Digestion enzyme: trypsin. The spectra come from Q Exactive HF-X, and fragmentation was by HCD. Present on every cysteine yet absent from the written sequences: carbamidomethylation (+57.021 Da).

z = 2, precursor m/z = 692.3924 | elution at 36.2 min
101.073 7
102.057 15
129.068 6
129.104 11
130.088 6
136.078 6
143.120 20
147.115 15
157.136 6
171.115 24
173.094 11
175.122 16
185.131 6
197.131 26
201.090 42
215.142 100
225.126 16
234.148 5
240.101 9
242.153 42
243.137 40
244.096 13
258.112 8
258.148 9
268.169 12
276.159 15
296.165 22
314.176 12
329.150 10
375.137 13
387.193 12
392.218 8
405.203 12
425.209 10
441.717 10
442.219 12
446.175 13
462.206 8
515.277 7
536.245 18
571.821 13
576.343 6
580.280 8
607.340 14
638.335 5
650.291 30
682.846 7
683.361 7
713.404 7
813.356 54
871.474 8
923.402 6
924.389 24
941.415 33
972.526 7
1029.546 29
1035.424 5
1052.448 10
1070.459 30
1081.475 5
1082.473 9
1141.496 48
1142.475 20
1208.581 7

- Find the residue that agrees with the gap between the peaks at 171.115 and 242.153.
  The residue matching the gap of 71.038 is alanine (A), residue mass 71.037.

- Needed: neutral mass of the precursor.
  Taking the proton mass 1.00728 off the m/z and then multiplying by 2 gives 1382.770 Da.

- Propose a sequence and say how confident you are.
  1. GIALGTSAHAIGTSK - 0.99

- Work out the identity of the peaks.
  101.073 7 none
102.057 15 none
129.068 6 none
129.104 11 y1-18
130.088 6 y1-17
136.078 6 none
143.120 20 a2
147.115 15 y1
157.136 6 none
171.115 24 b2
173.094 11 none
175.122 16 none
185.131 6 none
197.131 26 none
201.090 42 none
215.142 100 none
225.126 16 none
234.148 5 y2
240.101 9 none
242.153 42 b3
243.137 40 none
244.096 13 none
258.112 8 none
258.148 9 none
268.169 12 none
276.159 15 none
296.165 22 none
314.176 12 none
329.150 10 none
375.137 13 none
387.193 12 none
392.218 8 y4
405.203 12 none
425.209 10 none
441.717 10 none
442.219 12 none
446.175 13 none
462.206 8 none
515.277 7 y11^2+
536.245 18 none
571.821 13 y12^2+
576.343 6 y6
580.280 8 none
607.340 14 y13^2+
638.335 5 none
650.291 30 none
682.846 7 none
683.361 7 none
713.404 7 y7
813.356 54 none
871.474 8 y9
923.402 6 none
924.389 24 none
941.415 33 none
972.526 7 y10
1029.546 29 y11
1035.424 5 none
1052.448 10 none
1070.459 30 none
1081.475 5 none
1082.473 9 none
1141.496 48 none
1142.475 20 none
1208.581 7 none
Probable second peptide in the scan: ELAEQYNMEEK, 2+, precursor 692.32. Ions: 243.137 -> b2, 276.159 -> y2, 314.176 -> b3, 405.203 -> y3, 536.245 -> y4, 650.291 -> y5, 813.356 -> y6, 941.415 -> y7, 1070.459 -> y8, 1141.496 -> y9